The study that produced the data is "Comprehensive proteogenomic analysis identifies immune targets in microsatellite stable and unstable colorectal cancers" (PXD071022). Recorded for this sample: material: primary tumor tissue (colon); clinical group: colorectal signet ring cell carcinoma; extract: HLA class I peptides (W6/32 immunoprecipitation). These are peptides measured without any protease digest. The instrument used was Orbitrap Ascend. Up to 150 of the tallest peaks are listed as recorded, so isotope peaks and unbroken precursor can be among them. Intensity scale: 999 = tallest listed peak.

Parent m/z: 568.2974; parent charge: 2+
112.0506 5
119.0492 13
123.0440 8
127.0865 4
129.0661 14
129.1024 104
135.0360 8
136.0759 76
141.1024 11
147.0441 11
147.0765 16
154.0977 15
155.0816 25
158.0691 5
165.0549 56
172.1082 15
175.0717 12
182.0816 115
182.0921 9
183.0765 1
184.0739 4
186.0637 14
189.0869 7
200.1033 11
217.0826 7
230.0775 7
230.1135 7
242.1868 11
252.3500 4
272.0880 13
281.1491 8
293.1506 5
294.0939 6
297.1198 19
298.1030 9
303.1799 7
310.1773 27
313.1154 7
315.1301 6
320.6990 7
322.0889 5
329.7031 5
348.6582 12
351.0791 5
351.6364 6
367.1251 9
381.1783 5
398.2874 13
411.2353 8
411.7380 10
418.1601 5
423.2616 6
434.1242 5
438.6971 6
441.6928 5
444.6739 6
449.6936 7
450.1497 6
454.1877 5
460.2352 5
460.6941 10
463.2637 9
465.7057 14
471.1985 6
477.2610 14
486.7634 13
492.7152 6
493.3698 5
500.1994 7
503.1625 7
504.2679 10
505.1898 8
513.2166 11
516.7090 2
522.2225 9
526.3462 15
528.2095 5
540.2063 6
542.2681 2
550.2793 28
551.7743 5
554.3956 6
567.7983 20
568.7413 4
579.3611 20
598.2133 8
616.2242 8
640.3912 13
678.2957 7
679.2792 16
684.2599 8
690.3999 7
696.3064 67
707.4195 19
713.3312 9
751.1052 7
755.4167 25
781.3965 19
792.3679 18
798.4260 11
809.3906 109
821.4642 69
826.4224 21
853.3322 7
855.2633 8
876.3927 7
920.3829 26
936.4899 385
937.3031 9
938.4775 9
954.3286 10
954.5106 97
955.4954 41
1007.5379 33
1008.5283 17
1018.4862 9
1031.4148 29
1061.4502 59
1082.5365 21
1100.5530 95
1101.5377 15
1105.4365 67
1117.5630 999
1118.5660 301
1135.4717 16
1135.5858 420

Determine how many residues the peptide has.
Its length is 9 residues.

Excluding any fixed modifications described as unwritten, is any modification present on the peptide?
No modification to report.

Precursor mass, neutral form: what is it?
1134.580 Da, where the mass equals 2 times (m/z − 1.00728).

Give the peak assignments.
136.0759  imm(Y)
172.1082  a2
182.0816  y1
182.0921  b2-H2O
183.0765  b2-NH3
200.1033  b2
293.1506  y2-NH3
297.1198  b3-H2O
298.1030  b3-NH3
310.1773  y2
315.1301  b3
348.6582  b6-NH3++
398.2874  RLK internal
411.2353  y6++
423.2616  y3
460.2352  y7-NH3++
504.2679  y8++
526.3462  QRLK internal
540.2063  b5-NH3
579.3611  y4
690.3999  y5-NH3
696.3064  b6-NH3
707.4195  y5
713.3312  b6
798.4260  a7
809.3906  b7-NH3
821.4642  y6
826.4224  b7
936.4899  y7
954.5106  b8
1007.5379  y8
1135.5858  precursor

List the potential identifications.
QADNQRLKY (high)

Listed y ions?
y1, y2, y3, y4, y5, y6, y7 and y8.

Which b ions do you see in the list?
b2, b3, b6, b7 and b8.

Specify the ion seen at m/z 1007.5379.
m/z 1007.5379 represents y8, namely the last 8 residues (ADNQRLKY), charge 1+.

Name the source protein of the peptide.
Nuclear distribution protein nudE-like 1 (NDEL1, Q9GZM8), residues 66 to 74.